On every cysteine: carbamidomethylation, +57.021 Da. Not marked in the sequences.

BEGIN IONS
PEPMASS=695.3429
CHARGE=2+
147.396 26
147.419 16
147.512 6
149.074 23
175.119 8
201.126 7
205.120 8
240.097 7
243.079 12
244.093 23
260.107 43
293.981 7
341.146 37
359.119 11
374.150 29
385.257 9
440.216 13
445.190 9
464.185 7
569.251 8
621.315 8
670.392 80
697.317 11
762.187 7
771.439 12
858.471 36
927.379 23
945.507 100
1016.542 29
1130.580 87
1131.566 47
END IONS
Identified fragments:
y1: 175.119
y3: 385.257
y6: 670.392
y7: 771.439
y8: 858.471
y9: 945.507
y10: 1016.542
y11: 1130.580
b2: 260.107
b3: 374.150
b4: 445.190
y12-NH3++: 621.315
b2-NH3: 243.079
Candidate sequences:
#1 MQNASSTPSTPLR - 99%
Chemical formula: C56H96N18O21S
Bonds covered: 8 of 12
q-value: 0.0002
Precursor neutral mass: 1388.671 Da
Order not fixed by the main ion series: M1-Q2, P8-T10, P11-L12

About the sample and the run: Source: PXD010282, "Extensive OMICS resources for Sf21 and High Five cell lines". The study's record names Spodoptera frugiperda and Trichoplusia ni. Sample details: strain: High Five; material: cells; extract: tryptic peptides, high pH reversed-phase prefractionated; method: MaxQuant Andromeda peak list, HCD FTMS. Peptides were generated by digestion with trypsin. The software merged each recognised isotope cluster into one peak at charge 1.